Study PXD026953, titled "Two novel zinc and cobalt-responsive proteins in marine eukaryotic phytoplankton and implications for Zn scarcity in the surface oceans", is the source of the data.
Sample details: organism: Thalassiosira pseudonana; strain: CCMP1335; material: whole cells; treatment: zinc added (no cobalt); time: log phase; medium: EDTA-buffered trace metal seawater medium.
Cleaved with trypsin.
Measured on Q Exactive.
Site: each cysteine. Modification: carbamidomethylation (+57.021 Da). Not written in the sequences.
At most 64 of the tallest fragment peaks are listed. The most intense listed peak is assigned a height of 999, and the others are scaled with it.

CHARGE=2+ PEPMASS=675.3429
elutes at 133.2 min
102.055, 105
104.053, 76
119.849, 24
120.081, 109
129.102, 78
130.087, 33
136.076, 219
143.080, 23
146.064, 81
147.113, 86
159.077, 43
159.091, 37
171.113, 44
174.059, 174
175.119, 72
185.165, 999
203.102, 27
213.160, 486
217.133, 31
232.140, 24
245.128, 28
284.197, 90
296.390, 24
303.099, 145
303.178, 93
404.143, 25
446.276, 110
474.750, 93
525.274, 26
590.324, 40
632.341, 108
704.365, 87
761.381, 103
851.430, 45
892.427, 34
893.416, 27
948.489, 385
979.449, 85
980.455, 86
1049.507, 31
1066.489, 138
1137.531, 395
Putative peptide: LVASSMEGEWLK - high, 99%
Theoretical neutral mass: 1348.6697 Da; Bond coverage: 8 of 11
Peak labels: 185.17 = a(2), 213.16 = b(2), 1137.53 = y(10), 1066.49 = y(9), 446.28 = y(3), 632.34 = y(5), 102.06 = Imm-E, 761.38 = y(6), 284.20 = b(3), 147.11 = y(1), 980.46 = y(8) iso1, 979.45 = y(8), 129.10 = y(1)-H2O, 104.05 = Imm-M, 171.11 = VA internal, 159.08 = AS internal, 159.09 = Imm-W, 892.43 = y(7), 130.09 = y(1)-NH3